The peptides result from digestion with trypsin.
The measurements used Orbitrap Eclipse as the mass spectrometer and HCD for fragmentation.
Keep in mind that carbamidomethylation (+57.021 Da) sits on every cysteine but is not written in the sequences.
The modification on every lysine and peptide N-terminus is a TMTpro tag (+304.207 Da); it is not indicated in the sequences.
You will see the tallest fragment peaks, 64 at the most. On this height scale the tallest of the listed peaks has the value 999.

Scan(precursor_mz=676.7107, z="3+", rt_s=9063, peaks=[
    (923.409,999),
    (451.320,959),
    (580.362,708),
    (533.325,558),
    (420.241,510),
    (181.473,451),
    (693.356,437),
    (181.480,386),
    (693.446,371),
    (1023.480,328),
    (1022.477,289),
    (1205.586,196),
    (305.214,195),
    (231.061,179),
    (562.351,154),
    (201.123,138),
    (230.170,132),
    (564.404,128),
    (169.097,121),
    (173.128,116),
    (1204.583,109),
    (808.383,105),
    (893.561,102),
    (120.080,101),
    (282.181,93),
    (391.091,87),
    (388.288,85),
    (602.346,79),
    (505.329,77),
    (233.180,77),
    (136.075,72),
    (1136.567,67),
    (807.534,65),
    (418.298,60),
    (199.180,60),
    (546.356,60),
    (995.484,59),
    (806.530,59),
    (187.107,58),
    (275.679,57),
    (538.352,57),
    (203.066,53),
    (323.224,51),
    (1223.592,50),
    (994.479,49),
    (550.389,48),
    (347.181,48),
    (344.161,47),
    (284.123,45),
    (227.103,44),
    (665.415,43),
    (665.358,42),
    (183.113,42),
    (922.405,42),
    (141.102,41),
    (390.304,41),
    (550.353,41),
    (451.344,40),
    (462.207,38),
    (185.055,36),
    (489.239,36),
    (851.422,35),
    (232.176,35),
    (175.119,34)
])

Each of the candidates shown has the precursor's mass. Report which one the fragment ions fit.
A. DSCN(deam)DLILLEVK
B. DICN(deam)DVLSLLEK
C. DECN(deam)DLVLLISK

Candidate B. Totals of matched b and y ions: 3 for A, 11 for B and 3 for C.

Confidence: 99%
Identified fragments: 173.128 (internal LS-CO), 183.113 (internal LS-H2O), 201.123 (internal LS), 203.066 (internal N(deam)D-CO), 231.061 (internal N(deam)D), 305.214 (whole tag), 391.091 (internal CN(deam)D), 420.241 (b(1)), 451.320 (y(1)), 505.329 (a(2)), 533.325 (b(2)), 562.351 (y(2)-H2O), 580.362 (y(2)), 665.358 (a(3)), 693.356 (b(3)), 693.446 (y(3)), 806.530 (y(4)), 808.383 (b(4)), 893.561 (y(5)), 923.409 (b(5)), 994.479 (a(6)), 995.484 (a(6) iso1), 1022.477 (b(6)), 1023.480 (b(6) iso1), 1204.583 (b(8)-H2O)